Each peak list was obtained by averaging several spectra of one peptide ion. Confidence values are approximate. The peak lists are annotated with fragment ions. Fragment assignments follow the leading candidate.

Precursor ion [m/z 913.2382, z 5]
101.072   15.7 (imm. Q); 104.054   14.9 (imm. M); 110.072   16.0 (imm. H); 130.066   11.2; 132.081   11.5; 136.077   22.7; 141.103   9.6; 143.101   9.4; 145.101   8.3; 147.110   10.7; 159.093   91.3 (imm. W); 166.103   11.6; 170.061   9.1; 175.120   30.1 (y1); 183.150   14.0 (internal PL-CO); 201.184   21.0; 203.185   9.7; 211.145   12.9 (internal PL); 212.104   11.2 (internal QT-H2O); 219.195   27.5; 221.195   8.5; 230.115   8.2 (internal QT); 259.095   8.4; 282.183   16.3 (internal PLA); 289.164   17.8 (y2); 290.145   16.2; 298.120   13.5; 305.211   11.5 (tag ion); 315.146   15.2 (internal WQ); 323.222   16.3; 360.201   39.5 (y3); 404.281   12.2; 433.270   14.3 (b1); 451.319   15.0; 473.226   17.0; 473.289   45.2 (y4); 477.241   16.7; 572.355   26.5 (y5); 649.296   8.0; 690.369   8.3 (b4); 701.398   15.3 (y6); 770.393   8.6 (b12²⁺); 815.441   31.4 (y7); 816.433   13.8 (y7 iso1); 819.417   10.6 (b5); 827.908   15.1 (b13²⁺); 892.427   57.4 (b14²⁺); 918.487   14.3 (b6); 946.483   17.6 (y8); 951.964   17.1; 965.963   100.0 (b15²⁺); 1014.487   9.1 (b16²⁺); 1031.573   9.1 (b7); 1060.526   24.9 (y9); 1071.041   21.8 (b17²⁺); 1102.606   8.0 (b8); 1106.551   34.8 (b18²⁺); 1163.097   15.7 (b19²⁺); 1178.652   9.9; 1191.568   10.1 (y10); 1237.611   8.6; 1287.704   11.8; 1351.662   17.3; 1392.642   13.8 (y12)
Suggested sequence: (itraq8)-QAADEVLAGQHDDEFPLAIWQTGSGTQSNMNMNEVLANR
Assignment confidence: secure
Modified residues: an iTRAQ 8-plex tag on the N-terminus
Formula: C186[13C]7H301N56[15N]O67S2
Protein: Fumarate hydratase class II (fumC, P05042)
Taxon: Escherichia coli

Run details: The origin of the sample is Escherichia coli. The fragments were produced by HCD.